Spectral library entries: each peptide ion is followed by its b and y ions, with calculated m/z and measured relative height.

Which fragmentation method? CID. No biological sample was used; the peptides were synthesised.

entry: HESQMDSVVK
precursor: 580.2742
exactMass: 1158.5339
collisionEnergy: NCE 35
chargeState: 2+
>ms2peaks
246.181[86][y2] 267.109[350][b2] 274.158[1][y5(2+)] 307.124[6][b5(2+)] 339.678[1][y6(2+)]
345.250[11][y3] 354.141[23][b3] 364.637[2][b6(2+)] 403.707[1][y7(2+)] 408.153[26][b7(2+)]
432.282[343][y4] 447.223[1][y8(2+)] 457.687[15][b8(2+)] 482.199[33][b4] 507.221[7][b9(2+)]
547.309[52][y5] 613.240[33][b5] 678.349[62][y6] 728.267[359][b6] 806.408[68][y7]
815.299[58][b7] 893.440[1000][y8] 914.367[206][b8] 1013.436[243][b9] 1022.482[363][y9]
$$$$

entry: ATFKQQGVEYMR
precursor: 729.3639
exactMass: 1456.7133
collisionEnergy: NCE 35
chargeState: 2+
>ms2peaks
306.159[44][y2] 320.160[11][b3] 381.201[15][b7(2+)] 448.255[44][b4] 469.223[202][y3]
495.256[4][b9(2+)] 505.740[16][y8(2+)] 569.787[334][y9(2+)] 576.314[159][b5] 598.265[214][y4]
642.308[16][b11(2+)] 643.322[563][y10(2+)] 693.845[86][y11(2+)] 697.334[713][y5] 704.373[97][b6]
754.355[461][y6] 761.394[17][b7] 860.462[60][b8] 882.414[513][y7] 989.505[89][b9]
1010.472[1000][y8] 1138.567[102][y9] 1152.568[69][b10] 1283.609[48][b11] 1285.636[33][y10]
$$$$

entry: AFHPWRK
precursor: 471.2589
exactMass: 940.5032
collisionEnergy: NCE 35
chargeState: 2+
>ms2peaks
147.113[6][y1] 219.113[12][b2] 227.116[1][b4(2+)] 293.677[28][y4(2+)] 303.214[13][y2]
320.156[1][b5(2+)] 356.172[542][b3] 362.206[739][y5(2+)] 398.206[36][b6(2+)] 435.740[36][y6(2+)]
453.224[34][b4] 489.293[27][y3] 586.346[1000][y4] 639.304[7][b5] 723.405[73][y5]
795.405[23][b6] 870.473[1][y6]
$$$$

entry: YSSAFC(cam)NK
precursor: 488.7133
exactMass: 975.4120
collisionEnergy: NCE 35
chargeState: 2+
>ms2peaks
147.113[15][y1] 251.103[365][b2] 261.156[24][y2] 284.631[15][y4(2+)] 320.150[122][y5(2+)]
338.135[27][b3] 363.666[51][y6(2+)] 407.182[16][y7(2+)] 409.172[55][b4] 421.186[139][y3]
556.240[53][b5] 568.255[358][y4] 639.292[187][y5] 716.271[21][b6] 726.324[1000][y6]
813.356[162][y7] 830.314[17][b7]
$$$$

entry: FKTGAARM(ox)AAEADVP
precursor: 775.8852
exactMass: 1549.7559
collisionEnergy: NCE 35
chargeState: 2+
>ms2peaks
276.171[3][b2] 330.166[1][y3] 377.218[1][b3] 401.203[1][y4] 434.240[1][b4]
440.229[1][b8(2+)] 475.747[2][b9(2+)] 488.232[1][y9(2+)] 505.277[2][b5] 511.266[6][b10(2+)]
530.246[1][y5] 559.269[1][y11(2+)] 575.787[14][b11(2+)] 576.314[9][b6] 601.283[1][y6]
611.306[33][b12(2+)] 638.304[5][y13(2+)] 668.819[171][b13(2+)] 672.320[6][y7] 702.351[1][y14(2+)]
718.354[1000][b14(2+)] 732.415[3][b7] 819.355[1][y8] 879.451[2][b8] 950.488[6][b9]
975.456[1][y9] 1021.525[11][b10] 1046.494[1][y10] 1117.531[1][y11] 1150.567[10][b11]
1174.552[2][y12] 1221.604[4][b12] 1275.600[5][y13] 1336.631[10][b13] 1403.695[1][y14]
1435.700[4][b14]
$$$$

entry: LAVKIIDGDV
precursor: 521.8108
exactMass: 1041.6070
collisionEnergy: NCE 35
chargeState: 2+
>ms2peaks
185.128[240][b2] 233.113[81][y2] 263.192[1][b5(2+)] 284.197[98][b3] 290.135[116][y3]
377.247[18][b7(2+)] 380.216[1][y7(2+)] 405.162[573][y4] 412.292[89][b4] 429.750[95][y8(2+)]
463.271[769][b9(2+)] 465.269[17][y9(2+)] 525.376[16][b5] 631.330[123][y6] 638.460[1000][b6]
753.487[347][b7] 759.425[277][y7] 810.508[103][b8] 858.493[767][y8] 925.535[627][b9]
929.530[83][y9]
$$$$

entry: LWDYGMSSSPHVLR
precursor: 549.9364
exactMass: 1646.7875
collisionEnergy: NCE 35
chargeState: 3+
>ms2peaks
175.119[7][y1] 194.139[1][y3(2+)] 262.669[10][y4(2+)] 288.203[9][y2] 300.171[123][b2]
311.195[6][y5(2+)] 354.711[16][y6(2+)] 387.271[5][y3] 398.227[6][y7(2+)] 415.198[53][b3]
441.743[33][y8(2+)] 507.263[31][y9(2+)] 524.330[9][y4] 535.774[146][y10(2+)] 578.261[14][b4]
617.306[170][y11(2+)] 621.383[24][y5] 631.269[5][b11(2+)] 635.282[9][b5] 674.819[1000][y12(2+)]
680.803[2][b12(2+)] 708.415[33][y6] 737.345[4][b13(2+)] 766.323[8][b6] 767.859[71][y13(2+)]
795.447[9][y7] 853.355[3][b7] 882.479[20][y8] 940.387[3][b8] 1013.520[2][y9]
1027.419[1][b9] 1070.541[4][y10] 1233.604[1][y11] 1360.599[1][b12]
$$$$

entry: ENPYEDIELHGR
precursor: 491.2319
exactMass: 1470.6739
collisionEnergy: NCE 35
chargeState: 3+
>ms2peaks
175.119[15][y1] 185.103[10][y3(2+)] 232.140[11][y2] 241.645[21][y4(2+)] 244.093[57][b2]
306.167[79][y5(2+)] 341.146[4][b3] 362.709[72][y6(2+)] 369.199[20][y3] 420.222[286][y7(2+)]
482.283[165][y4] 484.743[106][y8(2+)] 504.209[4][b4] 566.275[173][y9(2+)] 611.326[17][y5]
614.801[1000][y10(2+)] 620.778[4][b10(2+)] 633.251[5][b5] 649.288[18][b11(2+)] 671.823[11][y11(2+)]
724.410[4][y6] 748.278[14][b6] 839.437[2][y7] 861.362[3][b7] 968.480[1][y8]
990.405[2][b8]
$$$$

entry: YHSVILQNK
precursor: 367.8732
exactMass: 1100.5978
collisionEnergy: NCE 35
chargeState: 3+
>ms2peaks
131.081[6][y2(2+)] 147.113[21][y1] 194.584[7][b3(2+)] 195.111[38][y3(2+)] 244.119[29][b4(2+)]
251.653[380][y4(2+)] 261.156[75][y2] 300.661[443][b5(2+)] 301.130[443][b2] 308.195[189][y5(2+)]
357.203[524][b6(2+)] 357.729[524][y6(2+)] 388.162[21][b3] 389.214[458][y3] 401.245[24][y7(2+)]
421.232[67][b7(2+)] 478.253[49][b8(2+)] 487.230[423][b4] 502.298[1000][y4] 600.314[279][b5]
615.382[35][y5] 713.398[13][b6] 714.451[7][y6] 841.457[4][b7]
$$$$

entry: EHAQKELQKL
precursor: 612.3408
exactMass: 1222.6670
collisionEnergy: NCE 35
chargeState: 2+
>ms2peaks
260.197[306][y2] 267.109[307][b2] 297.653[1][b5(2+)] 338.146[167][b3] 362.175[1][b6(2+)]
379.742[2][y6(2+)] 388.255[78][y3] 418.717[22][b7(2+)] 443.771[2][y7(2+)] 466.204[114][b4]
479.290[71][y8(2+)] 482.746[184][b8(2+)] 501.340[156][y4] 546.793[1000][b9(2+)] 547.819[833][y9(2+)]
630.382[145][y5] 723.342[61][b6] 758.477[242][y6] 836.426[153][b7] 886.536[185][y7]
957.573[637][y8] 964.485[340][b8] 1092.580[3][b9] 1094.632[2][y9]
$$$$